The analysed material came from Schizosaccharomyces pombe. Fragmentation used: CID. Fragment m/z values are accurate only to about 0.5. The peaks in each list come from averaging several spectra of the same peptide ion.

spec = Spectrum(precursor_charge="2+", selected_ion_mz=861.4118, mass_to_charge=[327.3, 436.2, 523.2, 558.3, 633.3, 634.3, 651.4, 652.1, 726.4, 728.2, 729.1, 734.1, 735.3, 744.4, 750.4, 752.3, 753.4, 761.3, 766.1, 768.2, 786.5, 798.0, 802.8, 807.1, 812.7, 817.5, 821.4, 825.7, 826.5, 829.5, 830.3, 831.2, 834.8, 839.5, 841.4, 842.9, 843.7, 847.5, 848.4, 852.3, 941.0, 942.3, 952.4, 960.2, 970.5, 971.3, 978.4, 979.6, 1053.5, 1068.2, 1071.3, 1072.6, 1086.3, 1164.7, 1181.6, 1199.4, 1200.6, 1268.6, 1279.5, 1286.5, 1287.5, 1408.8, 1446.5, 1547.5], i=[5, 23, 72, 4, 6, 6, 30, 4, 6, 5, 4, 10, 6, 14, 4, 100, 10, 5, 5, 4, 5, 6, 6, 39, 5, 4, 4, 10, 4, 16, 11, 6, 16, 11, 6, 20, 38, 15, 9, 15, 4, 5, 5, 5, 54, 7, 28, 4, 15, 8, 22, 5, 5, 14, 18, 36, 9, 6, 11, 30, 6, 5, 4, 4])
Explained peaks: 436.2 -> y3+ +C[Carbamidomethyl]TR, 523.2 -> y4+ +S, 651.4 -> y5+ +Q, 752.3 -> y6+ +T, 978.4 -> y8+ +LL, 1164.7 -> y9+ +W, 1279.5 -> y10+ +D, 1408.8 -> y11+ +E, 761.3 -> y12++ +I, 825.7 -> y13++ +E, 558.3 -> b5+, 744.4 -> b6+ +W, 970.5 -> b8+ +LL, 1071.3 -> b9+ +T, 1199.4 -> b10+ +Q, 1286.5 -> b11+ +S, 1446.5 -> b12+ +C[Carbamidomethyl], 1547.5 -> b13+ +T, 633.3 -> y5-H2O+, 634.3 -> y5-NH3+, 847.5 -> y7-H2O+, 726.4 -> b6-H2O+, 839.5 -> b7-H2O+, 952.4 -> b8-H2O+, 1053.5 -> b9-H2O+, 1181.6 -> b10-H2O+, 1268.6 -> b11-H2O+, 852.3 -> precursor-H2O++, 753.4 -> y6+ M+1, 848.4 -> y7-H2O+ M+1, 979.6 -> y8+ M+1, 1200.6 -> b10+ M+1, 1287.5 -> b11+ M+1
Likeliest peptide: AEIEDWLLTQSC[Carbamidomethyl]TR
Probability: 99%
PTMs: carbamidomethylation on C12
Theoretical neutral mass: 1720.8090 Da
Matched intensity: 69%
Source protein: Pentafunctional AROM polypeptide (aro1, Q9P7R0)
Position in protein: 92-105
Order taken from the database: none